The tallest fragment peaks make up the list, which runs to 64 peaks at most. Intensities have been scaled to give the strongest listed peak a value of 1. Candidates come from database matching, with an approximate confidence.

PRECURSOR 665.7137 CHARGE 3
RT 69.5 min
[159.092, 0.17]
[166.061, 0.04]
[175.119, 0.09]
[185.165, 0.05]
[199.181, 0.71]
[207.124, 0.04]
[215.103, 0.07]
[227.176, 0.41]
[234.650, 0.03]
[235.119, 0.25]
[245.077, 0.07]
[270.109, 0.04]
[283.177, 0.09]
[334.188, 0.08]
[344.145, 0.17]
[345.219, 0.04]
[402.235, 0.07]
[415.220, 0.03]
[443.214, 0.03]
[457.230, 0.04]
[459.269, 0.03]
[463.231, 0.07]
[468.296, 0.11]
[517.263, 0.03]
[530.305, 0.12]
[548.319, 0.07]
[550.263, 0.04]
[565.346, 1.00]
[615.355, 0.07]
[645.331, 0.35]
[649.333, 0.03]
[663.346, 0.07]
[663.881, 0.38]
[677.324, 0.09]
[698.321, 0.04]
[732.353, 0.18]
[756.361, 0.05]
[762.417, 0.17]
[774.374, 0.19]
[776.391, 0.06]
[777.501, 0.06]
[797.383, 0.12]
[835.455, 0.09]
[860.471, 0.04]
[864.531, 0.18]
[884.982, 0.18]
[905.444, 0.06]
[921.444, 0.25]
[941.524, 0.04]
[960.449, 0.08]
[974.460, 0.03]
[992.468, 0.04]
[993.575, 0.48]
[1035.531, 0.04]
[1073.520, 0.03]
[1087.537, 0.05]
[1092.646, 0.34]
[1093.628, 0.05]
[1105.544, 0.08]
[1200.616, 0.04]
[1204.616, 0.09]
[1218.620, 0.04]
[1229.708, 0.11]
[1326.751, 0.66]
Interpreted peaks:
175.119  y1 +R
468.296  y4 +PPV
234.650  y4²⁺
565.346  y5 +P
283.177  y5²⁺
777.501  y7 +IV
864.531  y8 +S
993.575  y9 +E
1092.646  y10 +V
1229.708  y11 +H
615.355  y11²⁺
1326.751  y12 +P
663.881  y12²⁺
835.455  y15²⁺ +DEV
884.982  y16²⁺ +V
941.524  y17²⁺ +L
227.176  b2 +IL
548.319  y5-NH3
1200.616  b11-H2O
199.181  a2
207.124  int. PH-CO
215.103  int. VD
235.119  int. PH
245.077  int. DE
334.188  int. VPH
344.145  int. VDE
443.214  int. VDEV
457.230  int. LVDE
463.231  int. EVPH
550.263  int. PHVES
663.346  int. PHVESI
Candidate: ILVDEVPHVESIVPPPVR
Confidence in the match: firm, 99%
PTMs: none; Molecular formula: C92H151N23O26; Cleavages seen: 12 of 17; From protein: Histidine kinase group protein (SMACR_02891, A0A8S8ZH53); Species: Sordaria macrospora; Stretches of unproven order: D4-V6, I12-V13, P15-V17
Apparently also in the isolation window: FDKGSYVYLFEDANLGR/3 at m/z 665.33, with y4 459.269, y5 530.305, y6 645.331, y7 774.374, b7 797.383, y8 921.444, b8 960.449

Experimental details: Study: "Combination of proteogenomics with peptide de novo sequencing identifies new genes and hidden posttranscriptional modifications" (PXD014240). The material is from Sordaria macrospora. Sample conditions: strain: R19027 (wild type); genotype: wild type; genome: PRJNA391581; material: mycelium; time: 7 days; medium: BMM liquid medium; method: trypsin digestion, pH 8. Protein cleavage by trypsin.